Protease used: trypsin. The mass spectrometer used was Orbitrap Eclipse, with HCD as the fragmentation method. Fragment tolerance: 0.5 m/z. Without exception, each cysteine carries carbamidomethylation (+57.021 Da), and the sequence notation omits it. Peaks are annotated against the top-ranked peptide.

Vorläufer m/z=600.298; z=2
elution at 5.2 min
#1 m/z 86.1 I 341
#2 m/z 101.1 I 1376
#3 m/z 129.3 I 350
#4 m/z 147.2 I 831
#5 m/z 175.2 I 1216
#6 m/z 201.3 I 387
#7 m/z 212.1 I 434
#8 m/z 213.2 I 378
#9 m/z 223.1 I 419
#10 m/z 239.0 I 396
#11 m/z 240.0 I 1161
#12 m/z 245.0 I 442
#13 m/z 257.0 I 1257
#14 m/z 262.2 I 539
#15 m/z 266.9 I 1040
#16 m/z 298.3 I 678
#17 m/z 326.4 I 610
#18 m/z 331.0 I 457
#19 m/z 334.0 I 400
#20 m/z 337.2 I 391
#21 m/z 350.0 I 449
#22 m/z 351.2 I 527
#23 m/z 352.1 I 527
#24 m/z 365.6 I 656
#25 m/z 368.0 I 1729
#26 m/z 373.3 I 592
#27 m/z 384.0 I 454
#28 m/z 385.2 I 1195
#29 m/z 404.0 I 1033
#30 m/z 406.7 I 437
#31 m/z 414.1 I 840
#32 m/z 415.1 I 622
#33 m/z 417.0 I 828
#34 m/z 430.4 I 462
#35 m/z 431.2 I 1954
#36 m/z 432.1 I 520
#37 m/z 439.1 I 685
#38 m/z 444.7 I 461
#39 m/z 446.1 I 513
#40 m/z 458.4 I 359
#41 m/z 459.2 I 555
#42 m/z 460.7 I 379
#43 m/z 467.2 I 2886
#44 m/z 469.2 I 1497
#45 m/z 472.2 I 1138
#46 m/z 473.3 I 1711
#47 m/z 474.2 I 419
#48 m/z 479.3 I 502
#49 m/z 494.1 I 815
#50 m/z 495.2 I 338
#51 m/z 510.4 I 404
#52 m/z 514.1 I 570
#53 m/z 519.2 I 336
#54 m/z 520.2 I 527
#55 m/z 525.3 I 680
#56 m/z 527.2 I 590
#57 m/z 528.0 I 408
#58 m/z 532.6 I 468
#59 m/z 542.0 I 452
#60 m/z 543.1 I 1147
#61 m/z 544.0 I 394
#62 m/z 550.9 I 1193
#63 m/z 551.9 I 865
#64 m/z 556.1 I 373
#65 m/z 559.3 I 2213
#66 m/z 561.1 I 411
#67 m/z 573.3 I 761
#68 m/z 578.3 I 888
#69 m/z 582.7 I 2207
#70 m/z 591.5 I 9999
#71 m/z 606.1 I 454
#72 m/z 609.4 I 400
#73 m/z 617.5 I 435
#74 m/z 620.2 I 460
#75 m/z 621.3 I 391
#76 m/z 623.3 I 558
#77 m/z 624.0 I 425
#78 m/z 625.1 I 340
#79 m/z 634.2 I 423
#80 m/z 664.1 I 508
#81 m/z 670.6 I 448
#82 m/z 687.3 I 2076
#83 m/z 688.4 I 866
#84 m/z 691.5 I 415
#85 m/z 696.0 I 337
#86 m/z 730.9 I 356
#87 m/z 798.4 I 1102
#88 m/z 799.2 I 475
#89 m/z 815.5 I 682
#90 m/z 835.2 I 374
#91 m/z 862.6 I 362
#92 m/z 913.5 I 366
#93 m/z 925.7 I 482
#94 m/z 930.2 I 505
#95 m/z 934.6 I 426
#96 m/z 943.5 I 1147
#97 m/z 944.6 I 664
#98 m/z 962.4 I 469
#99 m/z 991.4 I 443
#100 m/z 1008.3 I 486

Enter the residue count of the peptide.
It has 9 residues.

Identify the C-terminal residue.
The residue is arginine (R).

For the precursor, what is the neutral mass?
1198.581 Da. Working: subtract the proton mass 1.00728 from the m/z, then multiply by 2.

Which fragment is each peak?
- 175.2: y1 +R
- 431.2: y3 +QQ
- 559.3: y4 +Q
- 687.3: y5 +Q
- 815.5: y6 +Q
- 943.5: y7 +Q
- 472.2: y7++
- 257.0: b2 +QQ
- 385.2: b3 +Q
- 414.1: y3-NH3
- 798.4: y6-NH3
- 239.0: b2-H2O
- 240.0: b2-NH3
- 368.0: b3-NH3
- 623.3: b5-H2O
- 101.1: a1
- 591.5: precursor-H2O++
- 432.1: y3 isotope
- 688.4: y5 isotope
- 799.2: y6-NH3 isotope
- 944.6: y7 isotope

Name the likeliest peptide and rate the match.
* QQQQQQQQR, 99%

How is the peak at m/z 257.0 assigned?
That's b2 at m/z 257.0, in other words the first 2 residues (QQ), charge 1+.